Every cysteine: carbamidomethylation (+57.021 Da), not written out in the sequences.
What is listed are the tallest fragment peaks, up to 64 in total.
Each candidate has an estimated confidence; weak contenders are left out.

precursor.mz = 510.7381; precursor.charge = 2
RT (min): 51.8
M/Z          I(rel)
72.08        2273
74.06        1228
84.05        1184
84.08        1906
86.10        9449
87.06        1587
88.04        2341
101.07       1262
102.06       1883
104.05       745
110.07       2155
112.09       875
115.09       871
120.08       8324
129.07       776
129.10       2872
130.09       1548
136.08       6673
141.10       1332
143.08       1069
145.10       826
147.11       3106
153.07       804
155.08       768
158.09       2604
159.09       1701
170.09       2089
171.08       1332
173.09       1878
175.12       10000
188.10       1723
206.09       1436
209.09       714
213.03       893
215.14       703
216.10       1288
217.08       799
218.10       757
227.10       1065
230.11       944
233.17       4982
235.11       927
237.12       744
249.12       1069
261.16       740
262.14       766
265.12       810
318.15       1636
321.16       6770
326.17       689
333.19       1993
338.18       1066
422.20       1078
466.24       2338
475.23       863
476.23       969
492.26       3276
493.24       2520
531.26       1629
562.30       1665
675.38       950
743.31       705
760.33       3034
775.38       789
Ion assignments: y1 +K = 147.11; y2 +D = 262.14; y4 +DV = 476.23; y7 +DAI = 775.38; y1-H2O = 129.10; y1-NH3 = 130.09; a1 = 87.06; a2 = 218.10; V immonium = 72.08; K-NH3 immonium = 84.08; L/I immonium = 86.10; D immonium = 88.04; M immonium = 104.05
Rank 1: NMDAIDVDK (0.98)
Chemical formula: C41H69N11O17S
Calculated monoisotopic mass: 1019.4594 Da
Mass error: +2.2 ppm
Explained intensity: 23%
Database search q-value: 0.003
From protein: Twitchin (unc-22, Q23551)
Position in protein: 1699-1707
Precursor neutral mass: 1019.462 Da
Order not fixed by the main ion series: N1-M2, D3-I5, D6-V7

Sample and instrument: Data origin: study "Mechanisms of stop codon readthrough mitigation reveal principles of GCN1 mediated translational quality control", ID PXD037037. The study covers Caenorhabditis elegans and Homo sapiens. The peptides result from digestion with trypsin. Fragmentation: HCD; instrument: Q Exactive HF.